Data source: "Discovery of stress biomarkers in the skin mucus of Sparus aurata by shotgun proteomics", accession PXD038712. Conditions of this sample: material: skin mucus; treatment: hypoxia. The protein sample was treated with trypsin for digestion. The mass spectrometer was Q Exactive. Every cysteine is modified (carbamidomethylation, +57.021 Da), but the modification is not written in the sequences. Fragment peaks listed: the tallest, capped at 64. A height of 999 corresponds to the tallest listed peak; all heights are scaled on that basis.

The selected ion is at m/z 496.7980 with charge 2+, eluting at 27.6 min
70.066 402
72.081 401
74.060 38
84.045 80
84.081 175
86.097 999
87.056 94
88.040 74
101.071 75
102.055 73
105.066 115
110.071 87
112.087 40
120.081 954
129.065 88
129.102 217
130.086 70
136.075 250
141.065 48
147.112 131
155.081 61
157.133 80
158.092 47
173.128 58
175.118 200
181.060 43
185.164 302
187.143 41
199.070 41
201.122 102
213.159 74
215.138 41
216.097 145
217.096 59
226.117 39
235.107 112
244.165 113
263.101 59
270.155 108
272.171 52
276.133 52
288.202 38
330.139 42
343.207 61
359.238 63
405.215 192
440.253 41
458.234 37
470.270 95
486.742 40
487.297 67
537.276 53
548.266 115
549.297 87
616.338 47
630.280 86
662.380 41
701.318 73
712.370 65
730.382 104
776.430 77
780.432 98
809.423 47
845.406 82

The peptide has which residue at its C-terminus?
Residue: lysine (K).

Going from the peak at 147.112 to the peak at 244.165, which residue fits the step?
The residue matching the gap of 97.053 is proline (P), residue mass 97.053.

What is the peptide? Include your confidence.
LVNAHLTPK, confident, 98%

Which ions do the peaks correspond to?
imm L/I = 86.097, imm P = 70.066, imm V = 72.081, a2 = 185.164, y1-H2O = 129.102, imm K-NH3 = 84.081, y1 = 147.112, y2 = 244.165, y7 = 780.432, imm N = 87.056, imm H = 110.071, b2 = 213.159, y1-NH3 = 130.086, y8²⁺ = 440.253, imm T = 74.060
Probable co-eluting peptide: FDNEQAIR [z=2] - y1 = 175.118, b2 = 263.101, y2 = 288.202, y3 = 359.238, y4 = 487.297, y5 = 616.338, y6 = 730.382, y7 = 845.406